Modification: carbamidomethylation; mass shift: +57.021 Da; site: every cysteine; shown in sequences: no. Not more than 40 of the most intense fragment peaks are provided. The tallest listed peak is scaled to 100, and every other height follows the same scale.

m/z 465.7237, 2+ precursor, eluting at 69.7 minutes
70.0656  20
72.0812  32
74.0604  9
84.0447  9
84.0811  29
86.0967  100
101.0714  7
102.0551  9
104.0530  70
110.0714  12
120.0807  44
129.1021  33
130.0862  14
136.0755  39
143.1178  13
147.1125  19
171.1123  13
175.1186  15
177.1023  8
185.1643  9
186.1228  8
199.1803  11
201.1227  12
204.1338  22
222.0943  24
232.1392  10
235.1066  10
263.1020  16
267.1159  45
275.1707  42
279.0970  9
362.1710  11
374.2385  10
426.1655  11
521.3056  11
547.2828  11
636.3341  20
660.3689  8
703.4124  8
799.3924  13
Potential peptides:
1. MYDFVAGK, 0.99
Calculated monoisotopic mass: 929.4317 Da
Precursor mass error: +1.2 ppm
Intensity explained: 66%
Bond coverage: 7 of 7
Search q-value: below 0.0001
Protein: Glycerol-3-phosphate dehydrogenase (MEDL_36895, A0A8S3SQH3)
Residues: 232-239
Species: Mytilus edulis
Residues whose order the peaks leave open: none
Interpreted peaks: imm V (72.08), imm K-17 (84.08), imm M (104.05), imm F (120.08), y1-18 (129.10), y1-17 (130.09), imm Y (136.08), VA-28 internal (143.12), y1 (147.11), VA internal (171.11), y2-18 (186.12), y2 (204.13), DF-28 internal (235.11), DF internal (263.10), a2 (267.12), y3 (275.17), YD internal (279.10), DFV internal (362.17), y4 (374.24), YDF internal (426.17), y5 (521.31), y6 (636.33), y7 (799.39)

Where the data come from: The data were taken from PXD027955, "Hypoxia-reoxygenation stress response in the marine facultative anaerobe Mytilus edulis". Source organism: Mytilus edulis. Recorded for this sample: material: digestive gland mitochondria; extract: phosphoprotein enrichment; treatment: hypoxia-reoxygenation (10 min anoxia, 15 min reoxygenation). The proteins had been digested by trypsin. Mass spectrometer: Q Exactive.